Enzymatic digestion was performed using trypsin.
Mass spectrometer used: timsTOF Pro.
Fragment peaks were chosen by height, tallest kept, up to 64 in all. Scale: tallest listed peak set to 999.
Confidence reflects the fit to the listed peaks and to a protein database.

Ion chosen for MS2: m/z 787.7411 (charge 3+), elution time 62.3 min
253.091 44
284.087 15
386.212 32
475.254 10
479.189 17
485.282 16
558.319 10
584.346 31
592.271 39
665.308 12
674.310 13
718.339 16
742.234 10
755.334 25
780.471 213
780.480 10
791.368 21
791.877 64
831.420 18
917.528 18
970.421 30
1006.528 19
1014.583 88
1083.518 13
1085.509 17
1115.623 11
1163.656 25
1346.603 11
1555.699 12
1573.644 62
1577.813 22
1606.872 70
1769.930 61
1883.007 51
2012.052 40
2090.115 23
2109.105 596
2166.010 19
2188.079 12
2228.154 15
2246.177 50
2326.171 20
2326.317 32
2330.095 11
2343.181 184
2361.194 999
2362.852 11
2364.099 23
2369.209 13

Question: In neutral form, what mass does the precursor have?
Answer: 2360.201 Da, from (m/z − 1.00728) × 3.

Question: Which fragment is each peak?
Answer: 253.091 (b2+); 386.212 (y4+); 475.254 (internal-IYTP); 479.189 (b4+); 485.282 (y5+); 558.319 (y11++); 584.346 (y6+); 592.271 (b5+); 665.308 (b11-H2O++); 674.310 (b11++); 718.339 (internal-PELYSQ); 755.334 (b6+); 780.471 (y8+); 791.368 (b13++); 917.528 (y9+); 970.421 (b8+); 1006.528 (y18++); 1014.583 (y10+); 1083.518 (b9+); 1115.623 (y11+); 1606.872 (y15+); 1769.930 (y16+); 1883.007 (y17+); 2012.052 (y18+); 2109.105 (y19+); 2228.154 (y20-H2O+); 2246.177 (y20+); 2361.194 (precursor+)

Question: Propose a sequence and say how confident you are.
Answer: DHPELYSQIYTPHPVVVPGGR (confidence 0.99)

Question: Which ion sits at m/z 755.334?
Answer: Peak at m/z 755.334, assigned b6+: the first 6 residues (DHPELY), charge 1+.

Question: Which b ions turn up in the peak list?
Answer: b2, b4, b5, b6, b8, b9, b11 and b13.

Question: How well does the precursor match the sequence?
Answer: Calculated m/z 787.7377 implies an error of +4.3 ppm.